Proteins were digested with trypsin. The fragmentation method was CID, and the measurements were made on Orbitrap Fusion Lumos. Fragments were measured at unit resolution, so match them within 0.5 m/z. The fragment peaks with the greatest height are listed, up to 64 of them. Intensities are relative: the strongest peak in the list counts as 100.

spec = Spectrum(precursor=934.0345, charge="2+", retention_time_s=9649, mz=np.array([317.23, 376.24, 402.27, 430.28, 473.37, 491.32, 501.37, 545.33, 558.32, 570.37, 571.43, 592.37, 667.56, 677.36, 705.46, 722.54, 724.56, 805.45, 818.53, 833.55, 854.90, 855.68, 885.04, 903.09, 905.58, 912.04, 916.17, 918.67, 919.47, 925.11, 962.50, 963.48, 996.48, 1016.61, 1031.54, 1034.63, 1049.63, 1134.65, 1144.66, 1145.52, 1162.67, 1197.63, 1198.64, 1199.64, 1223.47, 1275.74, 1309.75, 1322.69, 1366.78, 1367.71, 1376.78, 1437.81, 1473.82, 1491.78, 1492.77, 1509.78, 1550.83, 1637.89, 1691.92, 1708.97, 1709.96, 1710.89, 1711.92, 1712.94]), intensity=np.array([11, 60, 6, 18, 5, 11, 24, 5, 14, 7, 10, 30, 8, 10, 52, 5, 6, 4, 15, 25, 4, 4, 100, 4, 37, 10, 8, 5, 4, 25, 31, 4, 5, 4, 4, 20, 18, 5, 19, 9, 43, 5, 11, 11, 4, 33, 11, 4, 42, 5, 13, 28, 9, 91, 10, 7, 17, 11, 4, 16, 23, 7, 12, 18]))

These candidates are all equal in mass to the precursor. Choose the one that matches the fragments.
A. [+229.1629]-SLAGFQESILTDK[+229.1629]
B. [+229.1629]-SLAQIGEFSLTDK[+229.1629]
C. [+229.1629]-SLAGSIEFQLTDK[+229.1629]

Option: A; peptide: [+229.1629]-SLAGFQESILTDK[+229.1629]. How many b and y ions does each candidate match? 22 for A, 14 for B and 18 for C.

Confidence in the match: 99%
Peaks accounted for:
376.24  y1 +K[+229.1629]
491.32  y2 +D
592.37  y3 +T
818.53  y5 +IL
905.58  y6 +S
1034.63  y7 +E
1162.67  y8 +Q
1309.75  y9 +F
1366.78  y10 +G
1437.81  y11 +A
1550.83  y12 +L
317.23  b1 +[+229.1629]-S
430.28  b2 +L
501.37  b3 +A
558.32  b4 +G
833.55  b6 +FQ
962.50  b7 +E
1049.63  b8 +S
1275.74  b10 +IL
1376.78  b11 +T
1491.78  b12 +D
1016.61  y7-H2O
1031.54  b8-H2O
1473.82  b12-H2O
402.27  a2
677.36  a5
805.45  a6
1134.65  a9
705.46  y4 or b5
1144.66  b9-H2O or y8-H2O
925.11  precursor-H2O++
963.48  b7 M+1
1367.71  y10 M+1
1492.77  b12 M+1